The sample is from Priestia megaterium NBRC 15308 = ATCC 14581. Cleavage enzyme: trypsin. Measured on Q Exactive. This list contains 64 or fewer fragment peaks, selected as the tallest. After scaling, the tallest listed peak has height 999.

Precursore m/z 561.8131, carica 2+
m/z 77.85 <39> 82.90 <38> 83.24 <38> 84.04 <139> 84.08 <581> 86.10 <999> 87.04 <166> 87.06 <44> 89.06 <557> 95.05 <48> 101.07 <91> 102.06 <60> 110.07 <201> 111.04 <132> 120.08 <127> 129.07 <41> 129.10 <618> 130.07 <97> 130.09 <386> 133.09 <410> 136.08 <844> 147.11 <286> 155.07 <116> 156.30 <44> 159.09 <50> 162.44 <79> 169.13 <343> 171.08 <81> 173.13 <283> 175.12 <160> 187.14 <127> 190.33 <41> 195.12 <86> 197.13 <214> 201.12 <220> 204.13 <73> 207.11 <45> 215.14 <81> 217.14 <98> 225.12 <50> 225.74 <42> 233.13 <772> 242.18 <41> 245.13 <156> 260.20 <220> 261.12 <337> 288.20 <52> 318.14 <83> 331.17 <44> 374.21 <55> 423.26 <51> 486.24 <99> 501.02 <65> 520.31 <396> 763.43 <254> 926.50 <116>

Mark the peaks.
84.08,K-NH3 immonium
86.10,L/I immonium
129.10,y1-H2O
130.09,y1-NH3
136.08,Y immonium
147.11,y1
169.13,a2
197.13,b2
260.20,y2
318.14,int. PYG
374.21,int. PYL
423.26,y3
486.24,b5-H2O
520.31,y4
763.43,y7
926.50,y8

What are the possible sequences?
* VPYGSVPYLK [99%]

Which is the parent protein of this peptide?
Polysaccharide deacetylase family protein (BG04_4289, A0A0B6AP27), residues 188 to 197.

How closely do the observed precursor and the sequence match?
The deviation from the calculated m/z of 561.8133 is -0.4 ppm.

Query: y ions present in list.
y1, y2, y3, y4, y7 and y8.